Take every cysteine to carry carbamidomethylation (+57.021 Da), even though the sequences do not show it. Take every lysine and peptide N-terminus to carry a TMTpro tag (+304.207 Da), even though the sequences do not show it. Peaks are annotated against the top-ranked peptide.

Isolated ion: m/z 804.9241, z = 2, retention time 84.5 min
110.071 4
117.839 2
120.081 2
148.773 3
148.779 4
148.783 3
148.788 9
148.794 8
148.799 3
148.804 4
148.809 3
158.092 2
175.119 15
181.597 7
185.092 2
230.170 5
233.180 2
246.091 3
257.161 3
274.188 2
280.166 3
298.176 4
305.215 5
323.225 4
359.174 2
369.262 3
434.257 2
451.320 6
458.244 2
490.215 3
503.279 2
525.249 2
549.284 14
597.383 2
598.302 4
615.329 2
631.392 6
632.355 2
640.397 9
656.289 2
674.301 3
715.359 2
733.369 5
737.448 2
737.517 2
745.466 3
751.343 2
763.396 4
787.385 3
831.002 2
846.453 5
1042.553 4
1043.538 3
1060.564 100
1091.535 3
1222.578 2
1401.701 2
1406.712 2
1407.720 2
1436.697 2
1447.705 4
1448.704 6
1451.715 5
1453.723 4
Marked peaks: 175.12 is y1, 274.19 is y2, 632.36 is y6, 763.40 is y7, 1060.56 is y10, 434.26 is b1, 549.28 is b2, 733.37 is b4, 846.45 is b5, 1091.54 is b8, 1222.58 is b9, 158.09 is y1-NH3, 257.16 is y2-NH3, 369.26 is y3-H2O, 615.33 is y6-NH3, 1042.55 is y10-H2O, 1043.54 is y10-NH3, 715.36 is b4-H2O, 185.09 is int(PS), 246.09 is int(MGG), 280.17 is int(PSI-H2O), 298.18 is int(PSI), 359.17 is int(IMGG), 305.22 is whole tag
Ranking:
  T[+27.9949]DPSIMGGMIVR (90%)
Molecular formula: C62[13C]7H118N16[15N]2O21S2 | Monoisotopic mass: 1607.8336 Da | Mass error: +0.0 ppm | Matched intensity: 57% | Measured neutral mass: 1607.834 Da

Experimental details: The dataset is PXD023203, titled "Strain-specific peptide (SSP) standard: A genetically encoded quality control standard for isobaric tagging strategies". The sample analysed here came from Mus musculus. Mouse liver proteins digested with trypsin, peptides labelled with TMTpro 16-plex, pooled 1:1 across channels, C18 SPE; Orbitrap Eclipse LC-MS with hrMS2, SPS-MS3 or RTS-MS3 acquisition, with or without FAIMS. Sample details: material: liver; mixed channels: liver from 8 mouse strains (129S1/SvImJ, A/J, C57BL/6J, CAST/EiJ, NOD/ShiLtJ, NZO/HlLtJ, PWK/PhJ, WSB/EiJ). The digesting enzyme was trypsin. Spectra were acquired by HCD fragmentation; the instrument was Orbitrap Eclipse.